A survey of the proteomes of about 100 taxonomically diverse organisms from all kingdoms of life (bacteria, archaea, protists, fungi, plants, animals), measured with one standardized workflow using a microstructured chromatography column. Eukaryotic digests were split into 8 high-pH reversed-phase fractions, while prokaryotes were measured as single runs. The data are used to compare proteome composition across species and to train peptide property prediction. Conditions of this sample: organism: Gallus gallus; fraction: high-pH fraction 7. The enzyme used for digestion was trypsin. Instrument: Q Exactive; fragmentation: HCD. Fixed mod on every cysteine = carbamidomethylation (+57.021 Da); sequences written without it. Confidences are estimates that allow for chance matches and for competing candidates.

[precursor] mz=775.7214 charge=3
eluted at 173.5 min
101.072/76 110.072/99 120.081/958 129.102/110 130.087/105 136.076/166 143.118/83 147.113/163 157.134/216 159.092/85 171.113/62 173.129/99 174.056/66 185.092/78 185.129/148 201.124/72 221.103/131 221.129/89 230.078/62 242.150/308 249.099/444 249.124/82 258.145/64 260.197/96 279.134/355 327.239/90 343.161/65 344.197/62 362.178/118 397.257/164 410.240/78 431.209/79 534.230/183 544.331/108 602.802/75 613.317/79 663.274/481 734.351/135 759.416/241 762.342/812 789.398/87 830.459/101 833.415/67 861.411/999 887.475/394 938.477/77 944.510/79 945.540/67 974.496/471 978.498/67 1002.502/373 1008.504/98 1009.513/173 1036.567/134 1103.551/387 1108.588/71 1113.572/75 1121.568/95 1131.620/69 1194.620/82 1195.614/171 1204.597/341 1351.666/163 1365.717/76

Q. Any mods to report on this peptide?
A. Yes. On the peptide: cyclisation to pyroglutamate on the N-terminus.

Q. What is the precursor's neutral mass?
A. Take the m/z, subtract 1.00728, multiply what remains by 3, and you get 2324.142 Da.

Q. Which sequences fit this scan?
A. (pyro)-QHLGDEVVLFTTDGASQFHLK, very strong, 99%

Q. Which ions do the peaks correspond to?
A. Q immonium 101.072; H immonium 110.072; F immonium 120.081; y(1)-H2O 129.102; y(1)-NH3 130.087; int LG-CO 143.118; y(1) 147.113; int LG 171.113; a(2) 221.103; int FT-CO 221.129; b(2) 249.099; int FT 249.124; y(2) 260.197; y(3) 397.257; b(8) 2+ 431.209; b(5) 534.230; y(11) 2+ 602.802; b(6) 663.274; a(7) 734.351; y(6) 759.416; b(7) 762.342; y(7) 830.459; a(8) 833.415; b(8) 861.411; y(8) 887.475; b(9) 974.496; y(9) 1002.502; y(10) 1103.551; b(10) 1121.568; y(11) 1204.597; y(12) 1351.666

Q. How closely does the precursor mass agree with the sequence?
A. Using the theoretical m/z of 775.7218, one obtains an error of -0.6 ppm.

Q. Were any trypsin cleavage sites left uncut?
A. It has none.